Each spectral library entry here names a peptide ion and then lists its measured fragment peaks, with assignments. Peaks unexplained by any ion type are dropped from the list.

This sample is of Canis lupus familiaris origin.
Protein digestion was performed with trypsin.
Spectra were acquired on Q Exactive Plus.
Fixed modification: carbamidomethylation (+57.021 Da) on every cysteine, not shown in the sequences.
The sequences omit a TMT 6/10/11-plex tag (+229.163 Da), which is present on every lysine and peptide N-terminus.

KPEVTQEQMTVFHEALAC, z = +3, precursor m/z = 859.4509
(110.072, 999) (H immonium)
(120.081, 200) (F immonium)
(179.048, 125) (y1)
(230.170, 449) (intact tag)
(407.264, 85) (b3 2+)
(414.175, 58) (int. FHE)
(456.802, 86) (b4 2+)
(507.327, 67) (b5 2+)
(571.351, 88) (b6 2+)
(587.426, 97) (b1)
(635.876, 193) (b7 2+)
(699.904, 302) (b8 2+)
(765.422, 108) (b9 2+)
(806.942, 255) (b10-H2O 2+)
(815.947, 130) (b10 2+)
(856.479, 135) (b11-H2O 2+)
(865.479, 86) (b11 2+)
(939.015, 60) (b12 2+)
How sure: confident, 99%

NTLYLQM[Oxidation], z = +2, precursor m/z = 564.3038
(101.071, 196) (Q immonium)
(102.055, 92) (y1-CH4SO)
(136.076, 999) (Y immonium)
(166.053, 549) (y1)
(230.170, 758) (intact tag)
(242.149, 71) (int. LQ)
(276.101, 292) (y2-H2O)
(277.084, 247) (y2-NH3)
(294.112, 49) (y2)
(344.213, 228) (b1)
(417.268, 189) (a2)
(427.250, 82) (b2-H2O)
(445.261, 649) (b2)
(530.350, 180) (a3)
(540.335, 84) (b3-H2O)
(558.345, 841) (b3)
(693.412, 224) (a4)
(721.408, 819) (b4)
(834.491, 131) (b5)
How sure: confident, 99%

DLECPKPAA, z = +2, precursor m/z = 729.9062
(102.056, 34) (E immonium)
(133.044, 45) (C(cam) immonium)
(230.170, 999) (intact tag)
(258.143, 81) (y3)
(345.197, 333) (b1)
(430.286, 45) (a2)
(458.280, 67) (b2)
(559.329, 60) (a3)
(587.332, 343) (b3)
(601.337, 292) (b6 2+)
(615.346, 41) (int. CPK)
(685.384, 53) (b8 2+)
(712.456, 147) (y5)
(719.358, 114) (a4)
(720.901, 38) (precursor-H2O 2+)
(747.351, 170) (b4)
(872.487, 70) (y6)
(1001.525, 35) (y7)
How sure: confident, 99%

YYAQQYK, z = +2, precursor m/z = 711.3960
(101.071, 48) (Q immonium)
(136.076, 92) (Y immonium)
(230.170, 999) (intact tag)
(365.239, 177) (a1)
(376.276, 223) (y1)
(393.233, 323) (b1)
(528.305, 69) (a2)
(539.339, 159) (y2)
(556.298, 183) (b2)
(599.342, 27) (a3)
(627.334, 139) (b3)
(650.373, 36) (y3-NH3)
(667.399, 107) (y3)
(702.882, 29) (precursor-NH3 2+)
(703.386, 32) (precursor-NH3 2+ isotope)
(727.400, 38) (a4)
(755.394, 125) (b4)
(778.432, 35) (y4-NH3)
(795.456, 58) (y4)
(866.495, 97) (y5)
(883.448, 99) (b5)
(1029.556, 120) (y6)
(1046.521, 31) (b6)
How sure: confident, 99%